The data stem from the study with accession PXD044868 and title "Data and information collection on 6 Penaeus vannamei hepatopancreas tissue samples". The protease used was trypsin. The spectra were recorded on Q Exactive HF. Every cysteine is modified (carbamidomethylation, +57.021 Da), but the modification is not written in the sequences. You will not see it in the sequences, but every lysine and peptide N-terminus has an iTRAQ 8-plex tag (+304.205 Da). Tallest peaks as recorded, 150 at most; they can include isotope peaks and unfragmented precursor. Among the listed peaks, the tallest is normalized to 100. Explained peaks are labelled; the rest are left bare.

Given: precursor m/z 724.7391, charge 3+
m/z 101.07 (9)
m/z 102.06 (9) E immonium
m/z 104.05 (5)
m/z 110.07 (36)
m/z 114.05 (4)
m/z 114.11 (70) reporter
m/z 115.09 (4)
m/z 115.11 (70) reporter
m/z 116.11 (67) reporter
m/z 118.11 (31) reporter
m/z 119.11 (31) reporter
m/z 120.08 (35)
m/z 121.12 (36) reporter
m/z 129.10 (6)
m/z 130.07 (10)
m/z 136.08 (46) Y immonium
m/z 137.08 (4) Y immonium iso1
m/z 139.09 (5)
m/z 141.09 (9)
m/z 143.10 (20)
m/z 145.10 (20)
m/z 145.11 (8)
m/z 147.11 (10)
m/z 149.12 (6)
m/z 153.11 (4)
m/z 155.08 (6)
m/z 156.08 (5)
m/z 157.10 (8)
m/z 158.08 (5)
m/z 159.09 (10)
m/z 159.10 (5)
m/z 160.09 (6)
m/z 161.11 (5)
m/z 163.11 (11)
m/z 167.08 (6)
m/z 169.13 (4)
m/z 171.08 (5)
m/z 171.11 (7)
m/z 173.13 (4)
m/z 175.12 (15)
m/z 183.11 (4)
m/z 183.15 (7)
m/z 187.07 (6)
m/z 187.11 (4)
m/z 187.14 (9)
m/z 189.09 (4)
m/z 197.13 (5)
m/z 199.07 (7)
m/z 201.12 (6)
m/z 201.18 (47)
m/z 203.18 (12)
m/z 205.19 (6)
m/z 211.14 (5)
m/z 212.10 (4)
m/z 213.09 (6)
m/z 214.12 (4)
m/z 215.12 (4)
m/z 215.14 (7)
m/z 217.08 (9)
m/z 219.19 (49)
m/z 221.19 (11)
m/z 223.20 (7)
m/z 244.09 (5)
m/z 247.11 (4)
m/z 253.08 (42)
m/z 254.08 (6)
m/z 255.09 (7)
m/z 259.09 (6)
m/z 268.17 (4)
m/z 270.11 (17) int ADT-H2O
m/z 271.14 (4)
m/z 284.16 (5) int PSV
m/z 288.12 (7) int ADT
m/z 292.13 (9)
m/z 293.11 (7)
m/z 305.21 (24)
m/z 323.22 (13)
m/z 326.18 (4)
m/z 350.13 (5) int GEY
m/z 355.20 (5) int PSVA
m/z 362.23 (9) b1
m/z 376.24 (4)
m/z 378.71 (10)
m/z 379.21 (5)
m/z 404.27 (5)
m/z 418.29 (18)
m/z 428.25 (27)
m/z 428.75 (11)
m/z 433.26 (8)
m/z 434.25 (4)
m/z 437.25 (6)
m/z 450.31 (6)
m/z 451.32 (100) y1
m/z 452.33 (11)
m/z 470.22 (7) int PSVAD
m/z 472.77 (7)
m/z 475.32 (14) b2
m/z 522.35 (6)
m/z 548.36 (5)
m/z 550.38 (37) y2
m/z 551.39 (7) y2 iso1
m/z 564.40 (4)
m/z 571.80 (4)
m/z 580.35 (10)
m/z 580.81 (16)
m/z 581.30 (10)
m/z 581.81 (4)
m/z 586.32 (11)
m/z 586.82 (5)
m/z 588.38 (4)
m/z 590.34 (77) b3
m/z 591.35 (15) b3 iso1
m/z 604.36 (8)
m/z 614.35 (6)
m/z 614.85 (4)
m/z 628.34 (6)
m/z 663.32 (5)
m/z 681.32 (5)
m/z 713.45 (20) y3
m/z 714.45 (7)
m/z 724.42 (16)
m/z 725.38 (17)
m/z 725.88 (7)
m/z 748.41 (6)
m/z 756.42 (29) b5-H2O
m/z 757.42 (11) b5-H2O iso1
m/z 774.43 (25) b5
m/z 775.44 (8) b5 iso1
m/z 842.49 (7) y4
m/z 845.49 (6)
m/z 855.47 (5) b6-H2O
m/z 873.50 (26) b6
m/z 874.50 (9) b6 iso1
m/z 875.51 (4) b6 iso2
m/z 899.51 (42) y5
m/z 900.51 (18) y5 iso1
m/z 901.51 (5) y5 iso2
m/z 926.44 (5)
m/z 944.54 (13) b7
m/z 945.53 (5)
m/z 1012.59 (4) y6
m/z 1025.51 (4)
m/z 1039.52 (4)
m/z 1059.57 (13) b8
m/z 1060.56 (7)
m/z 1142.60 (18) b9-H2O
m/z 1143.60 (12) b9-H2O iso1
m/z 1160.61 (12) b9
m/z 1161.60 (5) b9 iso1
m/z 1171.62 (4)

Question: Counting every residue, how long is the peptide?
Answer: 15 residues long.

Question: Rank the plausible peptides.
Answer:
1. GLDPSVADTIGEYVK (prob. 99%)